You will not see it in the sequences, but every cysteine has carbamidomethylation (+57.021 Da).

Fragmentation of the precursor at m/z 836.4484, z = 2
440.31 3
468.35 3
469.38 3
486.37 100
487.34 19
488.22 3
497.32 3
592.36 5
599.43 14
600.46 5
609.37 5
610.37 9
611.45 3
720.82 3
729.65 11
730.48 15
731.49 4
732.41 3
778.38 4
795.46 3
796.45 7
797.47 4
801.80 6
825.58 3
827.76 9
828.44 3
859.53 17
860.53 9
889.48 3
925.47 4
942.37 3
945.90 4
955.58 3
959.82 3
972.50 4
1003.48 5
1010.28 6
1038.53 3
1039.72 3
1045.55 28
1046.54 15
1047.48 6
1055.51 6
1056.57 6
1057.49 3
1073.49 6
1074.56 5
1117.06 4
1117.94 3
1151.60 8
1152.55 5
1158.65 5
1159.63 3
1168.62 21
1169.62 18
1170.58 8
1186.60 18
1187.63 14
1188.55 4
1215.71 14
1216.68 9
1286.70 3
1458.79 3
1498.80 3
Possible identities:
1. TIGNAGLWEMIPTIR - 0.99
Modified residues: none; Precursor error: +0.5 ppm; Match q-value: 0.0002; Measured neutral mass: 1670.882 Da
Fragment ions: 486.37 (y4), 1045.55 (y8), 1168.62 (b11-H2O), 487.34 (y4 isotope), 1186.60 (b11), 859.53 (y7), 730.48 (y6), 1046.54 (y8 isotope), 599.43 (y5), 1187.63 (b11 isotope), 1215.71 (y10), 729.65 (y13(2+)), 860.53 (y7 isotope), 610.37 (b7-NH3), 827.76 (precursor-H2O(2+)), 1216.68 (y10 isotope), 796.45 (b8-NH3), 1073.49 (b10), 1055.51 (b10-H2O), 600.46 (y5 isotope), 609.37 (b7-H2O), 1074.56 (b10 isotope), 731.49 (y6 isotope), 925.47 (b9-NH3), 797.47 (b8-NH3 isotope), 468.35 (y4-H2O), 1286.70 (y11), 795.46 (b8-H2O), 942.37 (b9), 497.32 (b6-NH3), 440.31 (b5-NH3), 611.45 (b7-NH3 isotope)

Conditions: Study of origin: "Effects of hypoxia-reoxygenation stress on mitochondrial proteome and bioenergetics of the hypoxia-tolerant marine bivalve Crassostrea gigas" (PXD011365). Organism: Magallana gigas. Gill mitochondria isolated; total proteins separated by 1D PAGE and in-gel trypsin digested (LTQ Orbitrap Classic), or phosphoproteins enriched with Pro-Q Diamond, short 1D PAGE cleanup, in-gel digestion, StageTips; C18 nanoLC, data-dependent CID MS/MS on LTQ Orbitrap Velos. The peptides result from digestion with trypsin. MS2 resolution: low (0.5 m/z tolerance).